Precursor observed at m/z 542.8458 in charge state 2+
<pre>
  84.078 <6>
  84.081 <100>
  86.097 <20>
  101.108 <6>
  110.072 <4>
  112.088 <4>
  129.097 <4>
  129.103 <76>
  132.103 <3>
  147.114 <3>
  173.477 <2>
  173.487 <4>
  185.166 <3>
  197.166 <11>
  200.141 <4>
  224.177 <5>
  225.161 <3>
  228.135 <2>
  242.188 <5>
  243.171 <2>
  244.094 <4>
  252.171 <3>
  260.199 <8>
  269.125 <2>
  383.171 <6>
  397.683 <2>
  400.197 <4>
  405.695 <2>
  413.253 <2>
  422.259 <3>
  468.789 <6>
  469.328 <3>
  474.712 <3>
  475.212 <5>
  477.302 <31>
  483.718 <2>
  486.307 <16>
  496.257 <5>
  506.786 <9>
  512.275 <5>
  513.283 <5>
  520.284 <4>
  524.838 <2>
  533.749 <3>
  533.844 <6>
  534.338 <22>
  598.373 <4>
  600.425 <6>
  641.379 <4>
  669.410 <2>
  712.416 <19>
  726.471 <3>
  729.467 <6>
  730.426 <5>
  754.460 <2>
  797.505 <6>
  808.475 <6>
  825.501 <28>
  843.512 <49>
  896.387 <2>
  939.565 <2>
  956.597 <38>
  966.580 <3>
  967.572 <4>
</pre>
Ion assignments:
132.103 → y(1) +L
260.199 → y(2) +K
600.425 → y(5) +RLA
729.467 → y(6) +E
843.512 → y(7) +N
422.259 → y(7) 2+
956.597 → y(8) +L
242.188 → b(2) +KL
641.379 → b(5) +NER
754.460 → b(6) +L
825.501 → b(7) +A
413.253 → b(7) 2+
477.302 → b(8) 2+ +K
243.171 → y(2)-NH3
939.565 → y(8)-NH3
224.177 → b(2)-H2O
225.161 → b(2)-NH3
808.475 → b(7)-NH3
468.789 → b(8)-NH3 2+
101.108 → a(1)
726.471 → a(6)
797.505 → a(7)
533.844 → prec-H2O 2+
534.338 → prec-NH3 2+
200.141 → AK internal
228.135 → LN internal
244.094 → NE internal
400.197 → NER internal
469.328 → RLAK internal
513.283 → LNER internal
84.081 → imm K-NH3
86.097 → imm L/I
112.088 → imm R-NH3
Suggested sequence: KLNERLAKL
Match confidence: 0.99
Other candidates: nothing close
Calculated monoisotopic mass: 1083.6764 Da
Precursor mass error: +0.6 ppm
Bonds covered: 8 of 8
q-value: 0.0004
Protein: 60 kDa heat shock protein, mitochondrial (HSPD1, P10809)
Residues: 389-397
Organism: Homo sapiens
Precursor neutral mass: 1083.677 Da

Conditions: Sample origin: Homo sapiens. Sample details: run type: fraction series; strain: SK-N-MC expressing HLA-A*02:01; material: cells; health: Ewing sarcoma; treatment: interferon gamma; dose: 100 IU/mL; time: 24 h; extract: HLA class I peptides (bb7.2 immunoprecipitation); fraction: 7. Was there a digestion step? No, the peptides were measured without protease treatment. Measured on Orbitrap Fusion (HCD).